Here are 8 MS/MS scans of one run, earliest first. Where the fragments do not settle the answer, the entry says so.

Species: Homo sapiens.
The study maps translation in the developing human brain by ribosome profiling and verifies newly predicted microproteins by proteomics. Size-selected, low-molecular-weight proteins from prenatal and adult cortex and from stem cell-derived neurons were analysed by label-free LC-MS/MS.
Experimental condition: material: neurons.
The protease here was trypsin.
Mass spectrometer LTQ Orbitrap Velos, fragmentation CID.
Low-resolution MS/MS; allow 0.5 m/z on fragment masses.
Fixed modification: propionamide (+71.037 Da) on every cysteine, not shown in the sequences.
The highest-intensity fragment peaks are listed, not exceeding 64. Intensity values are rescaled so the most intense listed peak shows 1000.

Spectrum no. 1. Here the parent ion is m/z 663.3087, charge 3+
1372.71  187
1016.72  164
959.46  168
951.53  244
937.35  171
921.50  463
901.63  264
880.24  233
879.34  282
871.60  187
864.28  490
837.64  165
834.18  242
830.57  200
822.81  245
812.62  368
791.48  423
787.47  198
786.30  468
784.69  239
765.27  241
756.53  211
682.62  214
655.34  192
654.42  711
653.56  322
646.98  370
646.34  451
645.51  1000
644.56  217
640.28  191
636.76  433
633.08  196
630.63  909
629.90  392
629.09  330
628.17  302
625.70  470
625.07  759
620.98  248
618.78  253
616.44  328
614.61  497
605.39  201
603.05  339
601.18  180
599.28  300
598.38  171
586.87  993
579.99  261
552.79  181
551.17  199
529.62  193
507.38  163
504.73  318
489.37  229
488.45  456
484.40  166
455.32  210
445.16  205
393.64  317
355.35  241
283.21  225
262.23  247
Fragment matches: 630.63 b11++; 864.28 b15++; 625.70 y16+++; 786.30 y7; 921.50 b16++; 488.45 y4; 636.76 y11++; 616.44 y5; 901.63 y8; 579.99 y10++; 262.23 y2; 822.81 y14++; 765.27 y13++; 830.57 b7; 787.47 y7 iso1; 1372.71 b12; 598.38 y5-H2O; 937.35 y16++; 959.46 b8
Possible sequences:
1. NDDDQ(deam)KIEQDGIKPEDK [0.45]
2. NDDDQKIEQ(deam)DGIKPEDK [0.25]
3. N(deam)DDDQKIEQDGIKPEDK [0.20]
Protein match: Neuromodulin (GAP43, P17677)

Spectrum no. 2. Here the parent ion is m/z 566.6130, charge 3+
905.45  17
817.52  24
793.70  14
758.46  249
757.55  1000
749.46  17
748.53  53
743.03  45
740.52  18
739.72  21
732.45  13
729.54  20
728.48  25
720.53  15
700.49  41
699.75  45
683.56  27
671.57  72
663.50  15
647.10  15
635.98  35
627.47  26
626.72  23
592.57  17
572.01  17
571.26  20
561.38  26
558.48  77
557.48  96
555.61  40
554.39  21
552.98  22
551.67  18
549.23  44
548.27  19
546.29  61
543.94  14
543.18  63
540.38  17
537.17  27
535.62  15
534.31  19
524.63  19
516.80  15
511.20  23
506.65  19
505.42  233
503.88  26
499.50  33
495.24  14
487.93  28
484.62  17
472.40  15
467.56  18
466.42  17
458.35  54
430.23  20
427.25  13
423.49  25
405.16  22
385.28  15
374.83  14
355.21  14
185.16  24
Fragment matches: 757.55 y14++; 505.42 y14+++; 557.48 b6; 671.57 y12++; 699.75 y13++; 635.98 y11++; 683.56 b13++; 185.16 b2
Possible sequences:
1. ALN(deam)GAEPNYHSLPSAR [0.95]
Precursor mass error: +0.2 ppm; Bond coverage: 6 of 15; Protein match: Ragulator complex protein LAMTOR1 (LAMTOR1, Q6IAA8)

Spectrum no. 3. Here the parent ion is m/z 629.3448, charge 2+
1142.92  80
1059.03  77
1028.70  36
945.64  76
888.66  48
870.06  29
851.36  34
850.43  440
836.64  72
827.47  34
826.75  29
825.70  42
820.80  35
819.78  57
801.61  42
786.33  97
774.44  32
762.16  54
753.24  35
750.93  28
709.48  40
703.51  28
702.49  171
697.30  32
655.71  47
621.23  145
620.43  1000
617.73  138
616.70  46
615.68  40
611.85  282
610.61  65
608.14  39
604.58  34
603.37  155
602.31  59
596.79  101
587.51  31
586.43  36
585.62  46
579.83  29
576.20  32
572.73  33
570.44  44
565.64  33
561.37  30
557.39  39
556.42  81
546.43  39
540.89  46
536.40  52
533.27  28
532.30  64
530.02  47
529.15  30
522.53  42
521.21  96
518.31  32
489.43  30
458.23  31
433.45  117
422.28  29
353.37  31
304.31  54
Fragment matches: 620.43 p-H2O++; 702.49 y6; 603.37 y5; 433.45 y3; 521.21 y10-H2O++; 556.42 b6; 945.64 y9; 532.30 y4; 304.31 y2; 888.66 y8; 801.61 y7; 825.70 b9; 709.48 b8-NH3; 557.39 b6 iso1; 353.37 b4-NH3; 826.75 b9 iso1; 703.51 y6 iso1; 533.27 y4 iso1
Possible sequences:
1. QALGSVVAVEER [0.99]
Precursor mass error: +2.1 ppm; Bond coverage: 8 of 11; Protein match: Epididymis-specific alpha-mannosidase (MAN2B2, Q9Y2E5); Peptide ends: one end was not made by the enzyme

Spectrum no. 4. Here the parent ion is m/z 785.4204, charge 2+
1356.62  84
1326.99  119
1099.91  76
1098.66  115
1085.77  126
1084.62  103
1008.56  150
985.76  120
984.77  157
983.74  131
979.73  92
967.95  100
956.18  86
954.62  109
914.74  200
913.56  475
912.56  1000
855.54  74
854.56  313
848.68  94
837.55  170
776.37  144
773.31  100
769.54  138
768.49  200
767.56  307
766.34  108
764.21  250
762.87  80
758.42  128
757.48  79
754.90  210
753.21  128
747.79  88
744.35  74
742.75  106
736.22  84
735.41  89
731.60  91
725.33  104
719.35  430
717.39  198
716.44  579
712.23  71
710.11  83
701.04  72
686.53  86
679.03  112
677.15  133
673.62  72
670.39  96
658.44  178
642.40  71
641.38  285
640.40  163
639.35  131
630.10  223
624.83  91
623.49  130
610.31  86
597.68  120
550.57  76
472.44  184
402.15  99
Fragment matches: 912.56 y8; 716.44 y6; 913.56 y8 iso1; 854.56 b8; 641.38 b6-NH3; 717.39 y6 iso1; 472.44 y4; 658.44 b6; 837.55 b8-NH3; 640.40 b6-H2O; 776.37 p-H2O++; 983.74 y9; 1098.66 b10; 1084.62 y10; 855.54 b8 iso1; 642.40 b6-NH3 iso1
Possible sequences:
1. SRLQ(deam)TAPVPM(ox)PDLK [0.90]
Precursor mass error: +1.9 ppm; Bond coverage: 5 of 13; Protein match: Microtubule-associated protein tau (MAPT, P10636)

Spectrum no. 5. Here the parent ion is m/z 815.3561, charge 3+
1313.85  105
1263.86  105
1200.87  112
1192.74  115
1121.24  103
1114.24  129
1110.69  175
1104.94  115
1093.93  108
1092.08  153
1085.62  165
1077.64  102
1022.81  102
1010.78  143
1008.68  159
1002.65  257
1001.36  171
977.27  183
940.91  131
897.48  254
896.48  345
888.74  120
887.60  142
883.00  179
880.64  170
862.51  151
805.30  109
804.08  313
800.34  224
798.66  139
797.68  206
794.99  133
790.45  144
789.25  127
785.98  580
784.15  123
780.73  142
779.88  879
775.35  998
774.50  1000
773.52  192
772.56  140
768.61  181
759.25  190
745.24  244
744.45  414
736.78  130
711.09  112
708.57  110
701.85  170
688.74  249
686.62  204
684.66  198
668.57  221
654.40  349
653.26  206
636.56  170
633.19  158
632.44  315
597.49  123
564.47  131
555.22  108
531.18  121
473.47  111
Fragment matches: 774.50 b13++; 654.40 y6; 632.44 b10++; 653.26 b5; 1110.69 y10; 1010.78 b17++; 1192.74 b9
Possible sequences:
1. VYINYYDM(ox)NAANVGWN(deam)NSTFA [0.25]
2. VYINYYDM(ox)NAANVGWNN(deam)STFA [0.20]

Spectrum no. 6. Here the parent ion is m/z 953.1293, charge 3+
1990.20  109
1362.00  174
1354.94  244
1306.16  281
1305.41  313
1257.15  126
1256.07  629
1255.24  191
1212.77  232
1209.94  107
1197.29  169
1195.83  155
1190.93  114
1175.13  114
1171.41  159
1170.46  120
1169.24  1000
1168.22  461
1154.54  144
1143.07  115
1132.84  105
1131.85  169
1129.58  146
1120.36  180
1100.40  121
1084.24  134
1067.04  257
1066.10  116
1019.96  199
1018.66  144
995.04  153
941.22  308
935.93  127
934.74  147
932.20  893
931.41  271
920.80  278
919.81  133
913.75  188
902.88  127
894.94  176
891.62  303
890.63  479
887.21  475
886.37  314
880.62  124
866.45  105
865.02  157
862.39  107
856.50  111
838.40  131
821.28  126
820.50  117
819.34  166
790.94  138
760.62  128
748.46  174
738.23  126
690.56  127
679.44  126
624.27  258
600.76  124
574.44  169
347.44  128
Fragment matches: 932.20 y16-H2O++; 1256.07 b22++; 890.63 y15++ or y8; 1168.22 y20++; 886.37 y23+++; 1305.41 b23++; 941.22 y16++; 1019.96 b18++; 1255.24 y22++; 748.46 b7; 1131.85 y10; 819.34 y7; 1018.66 y9; 1084.24 b19++; 919.81 b16++; 347.44 y3; 690.56 y6; 1132.84 y10 iso1
Possible sequences:
1. SLM(ox)SSPEDLTKDFEELKAEEVDVTK selected as M+1 [0.90]
Bond coverage: 11 of 24; Protein match: Microtubule-associated protein 1B (MAP1B, P46821)

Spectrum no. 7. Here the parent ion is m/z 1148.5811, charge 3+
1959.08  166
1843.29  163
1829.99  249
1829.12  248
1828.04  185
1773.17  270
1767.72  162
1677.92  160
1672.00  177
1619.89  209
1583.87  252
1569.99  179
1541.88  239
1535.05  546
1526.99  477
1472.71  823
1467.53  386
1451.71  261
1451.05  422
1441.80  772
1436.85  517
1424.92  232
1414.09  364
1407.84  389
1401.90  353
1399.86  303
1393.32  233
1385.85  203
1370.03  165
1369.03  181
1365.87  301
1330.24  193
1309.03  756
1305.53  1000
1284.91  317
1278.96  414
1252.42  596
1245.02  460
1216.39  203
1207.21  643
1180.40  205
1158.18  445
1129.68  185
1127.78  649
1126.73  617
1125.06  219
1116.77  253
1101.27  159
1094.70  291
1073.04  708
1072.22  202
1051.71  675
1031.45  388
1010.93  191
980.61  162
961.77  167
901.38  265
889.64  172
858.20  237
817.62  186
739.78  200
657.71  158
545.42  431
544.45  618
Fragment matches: 1472.71 b13; 1127.78 b10; 544.45 y5; 1245.02 y11; 1583.87 b14-NH3; 1829.12 b17 iso1; 858.20 y15++; 1216.39 y22++; 1828.04 b17; 1672.00 b15; 1843.29 y17; 657.71 y6
Possible sequences:
1. IDDLEKNIADLMTQAGVEELESENKIPATQK selected as M+1 [0.55]
2. IDDLEKNIADLMTQAGVEELESEN(deam)KIPATQK [0.15]

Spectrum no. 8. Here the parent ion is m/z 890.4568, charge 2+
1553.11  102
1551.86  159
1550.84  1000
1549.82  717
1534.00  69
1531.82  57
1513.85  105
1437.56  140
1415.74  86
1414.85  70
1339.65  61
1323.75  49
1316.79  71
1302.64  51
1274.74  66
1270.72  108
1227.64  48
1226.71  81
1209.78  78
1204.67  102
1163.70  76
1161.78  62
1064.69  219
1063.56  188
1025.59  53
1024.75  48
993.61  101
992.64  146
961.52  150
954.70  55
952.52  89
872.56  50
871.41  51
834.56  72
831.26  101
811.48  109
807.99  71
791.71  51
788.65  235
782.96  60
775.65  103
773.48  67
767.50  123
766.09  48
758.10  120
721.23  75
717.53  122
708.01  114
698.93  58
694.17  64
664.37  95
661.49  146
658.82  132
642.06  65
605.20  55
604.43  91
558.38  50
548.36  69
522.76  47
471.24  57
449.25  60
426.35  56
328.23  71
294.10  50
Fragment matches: 1549.82 b14; 788.65 b7; 1063.56 y10; 992.64 y9; 717.53 b6; 993.61 y9 iso1; 1226.71 y11; 328.23 b3; 1339.65 y12; 1531.82 b14-H2O; 426.35 y4-NH3; 1227.64 y11 iso1
Possible sequences:
1. IVDILYATDEGFVIPD [0.90]
Precursor mass error: +0.7 ppm; Bond coverage: 6 of 15; Protein match: Microtubule-associated protein RP/EB family member 1 (MAPRE1, Q15691); Peptide ends: one end was not made by the enzyme